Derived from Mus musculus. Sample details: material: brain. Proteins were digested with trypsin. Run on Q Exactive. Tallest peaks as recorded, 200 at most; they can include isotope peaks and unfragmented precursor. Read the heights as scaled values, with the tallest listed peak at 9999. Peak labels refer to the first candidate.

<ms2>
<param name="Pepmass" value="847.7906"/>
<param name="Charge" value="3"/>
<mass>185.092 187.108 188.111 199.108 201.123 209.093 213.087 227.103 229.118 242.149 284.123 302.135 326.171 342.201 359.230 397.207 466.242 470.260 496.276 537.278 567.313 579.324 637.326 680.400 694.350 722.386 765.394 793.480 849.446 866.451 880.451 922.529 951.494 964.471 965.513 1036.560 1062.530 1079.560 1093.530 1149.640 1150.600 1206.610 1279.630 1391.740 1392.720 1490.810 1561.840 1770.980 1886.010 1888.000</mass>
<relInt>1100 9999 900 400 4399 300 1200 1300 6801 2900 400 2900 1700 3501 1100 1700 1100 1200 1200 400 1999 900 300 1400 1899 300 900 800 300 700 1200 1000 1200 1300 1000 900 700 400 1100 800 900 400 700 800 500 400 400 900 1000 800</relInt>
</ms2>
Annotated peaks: y2 = 187.11, y3 = 302.14, y7 = 722.39, y9 = 880.45, y10 = 951.49, y11 = 1079.56, y12 = 1150.60, y13 = 1279.63, y14 = 1392.72, b2 = 229.12, b3 = 342.20, b4 = 470.26, b5 = 567.31, b8 = 866.45, b9 = 965.51, b10 = 1036.56, b11 = 1149.64, y3-18 = 284.12, y4-18 = 397.21, y11-17 = 1062.53, b8-17 = 849.45, a2 = 201.12, int. DP-28 = 185.09, int. PE-28 = 199.11, int. PE-18 = 209.09, int. DP = 213.09, int. PE = 227.10, int. LQ = 242.15, int. PEV = 326.17, int. PEVAV = 496.28, y2 iso1 = 188.11
Peptide: DLLQPEVAVALLEAQAGTGHIIDPA
Chance of being right: 0.99
Formula: C113H185N29O37
Theoretical neutral mass: 2540.3486 Da
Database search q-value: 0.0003
Protein: Plectin (Plec, Q9QXS1)
Residues: 3191-3215
Organism: Mus musculus
Precursor neutral mass: 2540.350 Da
Order taken from the database: D1-L2, E6-A8, G17-T18, G19-I22, P24-A25